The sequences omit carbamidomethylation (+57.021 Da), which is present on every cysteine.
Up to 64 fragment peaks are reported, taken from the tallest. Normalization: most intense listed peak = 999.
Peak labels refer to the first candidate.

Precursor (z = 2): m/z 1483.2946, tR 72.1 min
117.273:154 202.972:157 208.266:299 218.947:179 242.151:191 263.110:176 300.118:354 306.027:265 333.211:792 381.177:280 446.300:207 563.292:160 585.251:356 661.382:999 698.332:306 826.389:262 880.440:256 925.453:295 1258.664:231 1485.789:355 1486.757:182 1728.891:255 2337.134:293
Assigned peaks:
333.21	y3
661.38	y6
1258.66	y11
1485.79	y13
880.44	b9-H2O
300.12	PDS internal
585.25	PDSVGE internal
ID: SIPDSVGELQVIELNLNQNQISQISVK (tentative, 60%)
Precursor neutral mass: 2964.575 Da

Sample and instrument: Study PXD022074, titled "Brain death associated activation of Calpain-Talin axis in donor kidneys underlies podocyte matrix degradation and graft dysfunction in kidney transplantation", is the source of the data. Species sampled: Homo sapiens. Conditions of this sample: run type: fraction series; material: kidney cortex biopsy, pooled; fraction: gel slice 19. The protease used was trypsin. The instrument in this experiment was Q Exactive HF.